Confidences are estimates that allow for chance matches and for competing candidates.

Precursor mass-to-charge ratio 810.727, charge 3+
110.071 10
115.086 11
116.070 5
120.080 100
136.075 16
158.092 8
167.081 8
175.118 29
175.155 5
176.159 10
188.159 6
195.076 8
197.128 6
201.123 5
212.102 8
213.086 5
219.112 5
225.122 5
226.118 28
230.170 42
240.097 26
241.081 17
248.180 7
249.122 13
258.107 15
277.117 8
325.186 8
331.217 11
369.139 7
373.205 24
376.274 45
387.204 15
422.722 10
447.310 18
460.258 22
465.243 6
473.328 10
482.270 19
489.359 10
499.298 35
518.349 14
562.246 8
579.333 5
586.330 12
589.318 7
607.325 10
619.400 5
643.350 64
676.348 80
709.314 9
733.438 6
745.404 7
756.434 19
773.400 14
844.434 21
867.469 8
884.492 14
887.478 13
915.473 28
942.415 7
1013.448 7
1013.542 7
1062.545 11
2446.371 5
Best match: [TMT6plex]-TEFS[Phospho]PAAFEQEQLGSPQVR
Assignment confidence: 0.99
Not ruled out: none
PTMs: a TMT 6/10/11-plex tag on the N-terminus and phosphorylation on S4 | Formula: C101[13C]4H162N26[15N]O37P | Monoisotopic mass: 2429.1467 Da | Bond coverage: 12 of 18 | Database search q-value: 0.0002 | From protein: Mastermind-like protein 1 (MAML1, Q92585) | Position in protein: 300-318 | Organism: Homo sapiens
Fragment ions:
110.071 10 ?
115.086 11 ?
116.070 5 ?
120.080 100 Imm-F
136.075 16 ?
158.092 8 y1-NH3
167.081 8 ?
175.118 29 y1
175.155 5 ?
176.159 10 ?
188.159 6 ?
195.076 8 ?
197.128 6 ?
201.123 5 ?
212.102 8 ?
213.086 5 ?
219.112 5 internal AF
225.122 5 ?
226.118 28 internal PQ
230.170 42 cleaved tag
240.097 26 internal EQ-H2O
241.081 17 ?
248.180 7 ?
249.122 13 internal EF-CO
258.107 15 internal EQ
277.117 8 internal EF
325.186 8 internal PQV
331.217 11 b1
369.139 7 ?
373.205 24 ?
376.274 45 ?
387.204 15 internal PAAF
422.722 10 ?
447.310 18 ?
460.258 22 b2
465.243 6 ?
473.328 10 ?
482.270 19 y4-NH3
489.359 10 ?
499.298 35 y4
518.349 14 ?
562.246 8 ?
579.333 5 a3
586.330 12 y5
589.318 7 b3-H2O
607.325 10 b3
619.400 5 ?
643.350 64 y6
676.348 80 b4-H3PO4
709.314 9 ?
733.438 6 ?
745.404 7 ?
756.434 19 y7
773.400 14 b5-H3PO4
844.434 21 b6-H3PO4
867.469 8 y8-NH3
884.492 14 y8
887.478 13 ?
915.473 28 b7-H3PO4
942.415 7 b6
1013.448 7 b7
1013.542 7 y9
1062.545 11 b8-H3PO4
2446.371 5 ?

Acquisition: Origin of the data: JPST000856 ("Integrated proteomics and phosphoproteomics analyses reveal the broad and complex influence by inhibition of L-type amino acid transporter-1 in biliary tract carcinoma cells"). The specimen is from Homo sapiens. Sample details: strain: KKU-100; material: biliary tract cancer cells; extract: IMAC phosphopeptide enrichment. The protease here was trypsin. Instrument used: Q Exactive.